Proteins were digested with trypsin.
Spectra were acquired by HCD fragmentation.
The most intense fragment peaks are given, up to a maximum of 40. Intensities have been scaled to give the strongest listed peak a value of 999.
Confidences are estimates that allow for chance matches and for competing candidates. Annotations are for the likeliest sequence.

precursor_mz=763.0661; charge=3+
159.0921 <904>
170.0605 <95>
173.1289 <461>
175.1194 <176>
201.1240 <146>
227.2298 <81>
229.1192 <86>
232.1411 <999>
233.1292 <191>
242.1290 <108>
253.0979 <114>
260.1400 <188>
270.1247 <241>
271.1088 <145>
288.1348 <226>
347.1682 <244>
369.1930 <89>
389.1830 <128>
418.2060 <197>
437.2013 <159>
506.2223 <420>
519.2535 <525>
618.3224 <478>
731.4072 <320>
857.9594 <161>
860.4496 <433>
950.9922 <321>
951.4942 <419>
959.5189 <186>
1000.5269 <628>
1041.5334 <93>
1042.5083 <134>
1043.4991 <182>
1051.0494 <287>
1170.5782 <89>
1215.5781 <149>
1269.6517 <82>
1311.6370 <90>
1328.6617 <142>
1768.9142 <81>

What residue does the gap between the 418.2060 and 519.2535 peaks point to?
Measured gap 101.0475 versus residue mass 101.0477: a match to threonine (T).

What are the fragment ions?
y1 175.1194, y2 232.1411, y3 347.1682, y4 418.2060, y5 519.2535, y6 618.3224, y7 731.4072, y8 860.4496, y9 959.5189, y17++ 857.9594, y19++ 950.9922, y20++ 1000.5269, y21++ 1051.0494, b2 288.1348, b12 1215.5781, b13 1328.6617, b17 1768.9142, b2-H2O 270.1247, b3-H2O 369.1930, b13-NH3 1311.6370, a2 260.1400, internal TV-CO 173.1289, internal TV 201.1240, internal VE 229.1192, immonium W 159.0921, y19++ 13C 951.4942

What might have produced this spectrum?
- WTVGESRPASGSLVELVTAN(+0.98)GR (prob. 99%)